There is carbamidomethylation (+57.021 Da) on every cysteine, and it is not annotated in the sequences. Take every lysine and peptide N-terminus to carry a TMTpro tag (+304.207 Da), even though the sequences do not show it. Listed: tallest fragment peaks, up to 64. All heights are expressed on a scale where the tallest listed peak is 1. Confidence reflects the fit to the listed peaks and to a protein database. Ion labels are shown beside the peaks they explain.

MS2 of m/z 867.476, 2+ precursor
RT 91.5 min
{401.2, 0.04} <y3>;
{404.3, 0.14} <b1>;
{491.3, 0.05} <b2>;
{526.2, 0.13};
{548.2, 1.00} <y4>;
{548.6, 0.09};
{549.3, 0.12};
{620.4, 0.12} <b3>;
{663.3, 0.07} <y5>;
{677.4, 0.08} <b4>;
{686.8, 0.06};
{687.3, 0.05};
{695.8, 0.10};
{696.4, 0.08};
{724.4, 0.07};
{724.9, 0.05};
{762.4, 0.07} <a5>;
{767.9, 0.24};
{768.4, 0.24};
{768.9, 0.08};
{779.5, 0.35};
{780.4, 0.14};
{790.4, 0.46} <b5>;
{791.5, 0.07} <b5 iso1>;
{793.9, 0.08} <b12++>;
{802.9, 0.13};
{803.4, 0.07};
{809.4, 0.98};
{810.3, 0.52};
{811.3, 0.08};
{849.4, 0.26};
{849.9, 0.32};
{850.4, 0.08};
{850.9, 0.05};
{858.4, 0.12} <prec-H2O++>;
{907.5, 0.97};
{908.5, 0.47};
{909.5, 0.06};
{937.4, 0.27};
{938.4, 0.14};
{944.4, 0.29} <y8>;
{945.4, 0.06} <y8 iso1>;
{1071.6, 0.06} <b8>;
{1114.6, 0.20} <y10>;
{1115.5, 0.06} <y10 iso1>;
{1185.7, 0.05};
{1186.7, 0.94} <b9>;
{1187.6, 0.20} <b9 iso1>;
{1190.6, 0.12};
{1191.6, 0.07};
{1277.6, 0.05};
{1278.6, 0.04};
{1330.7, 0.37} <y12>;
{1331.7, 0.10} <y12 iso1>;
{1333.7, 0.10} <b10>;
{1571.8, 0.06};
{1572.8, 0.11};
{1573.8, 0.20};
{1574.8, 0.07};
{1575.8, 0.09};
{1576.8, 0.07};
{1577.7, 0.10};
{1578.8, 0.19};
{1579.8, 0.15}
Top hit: VSEGLPALDFPRE (prob. 99%)
Mods: only the fixed ones
Calculated mass: 1732.9320 Da
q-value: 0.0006
Taxon: Macaca mulatta
Peptide ends: one end was not made by the enzyme
Stretches of unproven order: P6-L8, P11-R12

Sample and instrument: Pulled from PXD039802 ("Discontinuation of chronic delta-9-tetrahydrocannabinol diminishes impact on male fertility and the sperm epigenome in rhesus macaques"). Origin (species): Macaca mulatta. Sample conditions: run type: fraction series; material: seminal fluid; mixed conditions: pre-THC, moderate THC, heavy THC and post-discontinuation samples plus pooled reference. Enzymatic digestion was performed using trypsin. Source instrument: Orbitrap Fusion. Fragment m/z values are accurate only to about 0.5.